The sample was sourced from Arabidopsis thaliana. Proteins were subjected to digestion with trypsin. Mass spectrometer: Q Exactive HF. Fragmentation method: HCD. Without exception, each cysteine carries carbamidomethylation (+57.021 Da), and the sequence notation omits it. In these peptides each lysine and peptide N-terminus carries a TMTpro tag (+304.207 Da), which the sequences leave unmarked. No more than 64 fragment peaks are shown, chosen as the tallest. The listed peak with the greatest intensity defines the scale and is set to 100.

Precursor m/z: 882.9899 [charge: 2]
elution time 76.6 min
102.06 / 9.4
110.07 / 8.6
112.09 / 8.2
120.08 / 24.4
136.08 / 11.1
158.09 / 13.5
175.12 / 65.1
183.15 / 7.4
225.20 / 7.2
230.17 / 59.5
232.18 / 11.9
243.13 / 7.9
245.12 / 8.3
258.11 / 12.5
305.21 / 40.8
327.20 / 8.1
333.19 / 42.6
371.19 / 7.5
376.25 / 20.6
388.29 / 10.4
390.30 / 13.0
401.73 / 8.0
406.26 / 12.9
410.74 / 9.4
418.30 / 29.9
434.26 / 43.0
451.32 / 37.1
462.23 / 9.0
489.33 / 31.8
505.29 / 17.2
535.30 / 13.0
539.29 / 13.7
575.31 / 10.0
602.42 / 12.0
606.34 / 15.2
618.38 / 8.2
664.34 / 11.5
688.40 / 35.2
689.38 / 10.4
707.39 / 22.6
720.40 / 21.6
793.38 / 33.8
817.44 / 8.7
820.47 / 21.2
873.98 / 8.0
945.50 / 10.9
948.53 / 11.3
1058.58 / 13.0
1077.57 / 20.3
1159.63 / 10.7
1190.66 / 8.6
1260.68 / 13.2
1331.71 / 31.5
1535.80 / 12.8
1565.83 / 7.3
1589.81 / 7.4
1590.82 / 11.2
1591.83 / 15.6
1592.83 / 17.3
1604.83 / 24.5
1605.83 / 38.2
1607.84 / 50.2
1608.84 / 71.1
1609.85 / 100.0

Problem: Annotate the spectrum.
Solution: 175.12 y1 +R, 333.19 y3 +AS, 462.23 y4 +E, 575.31 y5 +L, 688.40 y6 +L, 817.44 y7 +E, 945.50 y8 +Q, 1058.58 y9 +L, 1159.63 y10 +T, 1260.68 y11 +T, 1331.71 y12 +A, 434.26 b1 +E, 505.29 b2 +A, 606.34 b3 +T, 707.39 b4 +T, 820.47 b5 +L, 948.53 b6 +Q, 1077.57 b7 +E, 1190.66 b8 +L, 158.09 y1-NH3, 245.12 y2-NH3, 689.38 b4-H2O, 406.26 a1, 873.98 precursor-H2O²⁺, 371.19 int LQE, 102.06 immonium E, 112.09 immonium R-NH3, 305.21 whole tag

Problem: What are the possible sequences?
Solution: EATTLQELLEASR
Est. probability: 99%

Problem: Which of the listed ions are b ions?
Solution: b1, b2, b3, b4, b5, b6, b7 and b8.

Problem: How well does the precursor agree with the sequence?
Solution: The calculated value is m/z 882.9868, and the resulting error is +3.5 ppm.

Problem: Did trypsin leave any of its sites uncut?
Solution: No, none.